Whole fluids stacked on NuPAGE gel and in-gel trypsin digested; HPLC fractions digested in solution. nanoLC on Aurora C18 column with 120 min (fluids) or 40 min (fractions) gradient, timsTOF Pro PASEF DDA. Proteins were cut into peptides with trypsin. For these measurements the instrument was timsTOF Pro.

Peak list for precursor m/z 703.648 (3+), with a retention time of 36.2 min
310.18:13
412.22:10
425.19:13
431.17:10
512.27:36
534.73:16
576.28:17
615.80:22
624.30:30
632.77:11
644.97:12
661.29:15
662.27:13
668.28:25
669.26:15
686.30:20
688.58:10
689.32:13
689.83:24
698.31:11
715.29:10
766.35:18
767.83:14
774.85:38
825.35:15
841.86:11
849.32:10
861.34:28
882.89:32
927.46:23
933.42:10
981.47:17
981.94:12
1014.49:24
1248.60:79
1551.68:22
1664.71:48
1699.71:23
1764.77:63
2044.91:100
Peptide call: M[+15.9949]PVTDGDEPHSSAWATTYK
Estimated probability: 0.90
Next best: none in contention
PTMs: oxidation on M1 | Chemical formula: C91H133N23O33S | Intensity explained: 37% | Bonds covered: 8 of 18 | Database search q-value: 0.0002 | Order not fixed by the main ion series: M1-T4, D5-D7, S12-A15, Y18-K19
Fragment ions:
310.18: y2
512.27: y4
927.46: y8
1014.49: y9
576.28: y10^2+
1248.60: y11
689.32: y12^2+
1664.71: y15
861.34: b8
615.80: y11-H2O^2+
766.35: y14-H2O^2+
668.28: b7-CH4SO